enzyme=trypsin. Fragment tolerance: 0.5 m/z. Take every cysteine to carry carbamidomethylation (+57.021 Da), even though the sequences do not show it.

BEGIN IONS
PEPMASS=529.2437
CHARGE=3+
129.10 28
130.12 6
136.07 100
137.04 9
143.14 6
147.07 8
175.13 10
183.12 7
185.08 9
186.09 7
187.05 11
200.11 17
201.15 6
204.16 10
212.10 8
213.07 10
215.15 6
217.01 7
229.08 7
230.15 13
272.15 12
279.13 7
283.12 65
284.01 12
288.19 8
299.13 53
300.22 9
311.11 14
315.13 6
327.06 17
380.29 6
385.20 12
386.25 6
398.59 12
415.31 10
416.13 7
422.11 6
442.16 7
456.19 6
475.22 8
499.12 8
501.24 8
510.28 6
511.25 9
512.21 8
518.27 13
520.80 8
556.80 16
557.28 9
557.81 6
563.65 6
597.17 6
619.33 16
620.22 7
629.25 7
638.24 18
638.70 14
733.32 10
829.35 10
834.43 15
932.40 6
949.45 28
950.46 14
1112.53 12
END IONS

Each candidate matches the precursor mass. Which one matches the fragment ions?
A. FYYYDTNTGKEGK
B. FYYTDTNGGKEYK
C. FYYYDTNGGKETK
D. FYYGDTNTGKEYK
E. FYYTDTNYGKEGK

Candidate A, FYYYDTNTGKEGK.

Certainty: very strong
Matched peaks:
129.10 → y1-H2O
136.07 → Y immonium
147.07 → y1
187.05 → y2-NH3
204.16 → y2
283.12 → a2
311.11 → b2
315.13 → y3-H2O
456.19 → b3-H2O
475.22 → y9^2 or b7-H2O^2
501.24 → y5-NH3
518.27 → y5
556.80 → y10^2
619.33 → y6
620.22 → y6 M+1
629.25 → y11-H2O^2
638.24 → y11^2
733.32 → y7
834.43 → y8
932.40 → y9-NH3
949.45 → y9
950.46 → y9 M+1
1112.53 → y10